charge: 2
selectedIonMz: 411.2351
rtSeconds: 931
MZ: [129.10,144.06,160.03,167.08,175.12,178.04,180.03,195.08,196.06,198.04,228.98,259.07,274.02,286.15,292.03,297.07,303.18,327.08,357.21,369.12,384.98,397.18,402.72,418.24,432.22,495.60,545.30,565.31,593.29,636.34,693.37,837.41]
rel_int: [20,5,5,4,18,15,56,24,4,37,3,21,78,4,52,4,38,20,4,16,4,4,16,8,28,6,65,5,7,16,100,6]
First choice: KGAFSGVR
Confidence: high, 99%
Modifications: none; Molecular formula: C36H60N12O10; Explained intensity: 24%; Backbone bonds with an ion: 5 of 7; Protein: DNA-directed RNA polymerase subunit (SS50377_14760, V6LKV8); Position in protein: 358-365; Species: Spironucleus salmonicida
Peaks accounted for: 175.12: y1, 402.72: precursor-NH3^2, 418.24: y4, 565.31: y5, 636.34: y6, 693.37: y7

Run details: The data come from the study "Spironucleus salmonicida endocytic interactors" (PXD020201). Taxonomy: Spironucleus salmonicida. Sample conditions: extract: native anti-HA co-immunoprecipitation eluate. enzyme=trypsin. Instrument | Orbitrap Fusion Lumos.